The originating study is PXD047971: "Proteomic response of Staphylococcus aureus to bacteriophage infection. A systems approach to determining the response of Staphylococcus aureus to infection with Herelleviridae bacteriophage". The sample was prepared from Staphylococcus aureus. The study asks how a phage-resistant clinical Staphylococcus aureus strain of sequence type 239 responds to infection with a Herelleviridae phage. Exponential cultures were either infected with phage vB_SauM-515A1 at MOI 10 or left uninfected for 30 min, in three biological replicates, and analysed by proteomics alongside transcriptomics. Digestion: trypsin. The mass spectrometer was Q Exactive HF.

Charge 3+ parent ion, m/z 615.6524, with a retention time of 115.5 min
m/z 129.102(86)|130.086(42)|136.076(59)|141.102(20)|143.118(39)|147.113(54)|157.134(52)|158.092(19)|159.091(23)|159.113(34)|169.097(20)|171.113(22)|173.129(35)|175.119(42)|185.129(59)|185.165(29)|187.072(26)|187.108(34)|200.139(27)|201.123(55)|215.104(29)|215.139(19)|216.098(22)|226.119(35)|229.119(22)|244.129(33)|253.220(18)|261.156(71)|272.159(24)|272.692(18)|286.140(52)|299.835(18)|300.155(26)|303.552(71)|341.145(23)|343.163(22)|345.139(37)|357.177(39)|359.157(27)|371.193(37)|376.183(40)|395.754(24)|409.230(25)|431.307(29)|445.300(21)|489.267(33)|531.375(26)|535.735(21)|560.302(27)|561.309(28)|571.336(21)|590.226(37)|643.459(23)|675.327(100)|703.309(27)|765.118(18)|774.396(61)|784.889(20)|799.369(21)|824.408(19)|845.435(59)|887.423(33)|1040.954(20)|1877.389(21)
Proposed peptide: MNSQELLAIAVDAIDNK (firm)
Modified residues: none; Elemental formula: C78H133N21O28S; Theoretical neutral mass: 1843.9350 Da; Bonds covered: 11 of 16; Order taken from the database: M1-E5, L7-A8
Fragment ions: y1-H2O 129.102; y1-NH3 130.086; y1 147.113; y2-NH3 244.129; y2 261.156; int. AVD 286.140; int. DAI 300.155; int. IDN 343.163; int. SQE 345.139; int. AVDA 357.177; y3-NH3 359.157; int. QEL 371.193; y3 376.183; y4 489.267; y5 560.302; b5 590.226; y6 675.327; b6 703.309; y7 774.396; b7-NH3 799.369; y8 845.435; b8 887.423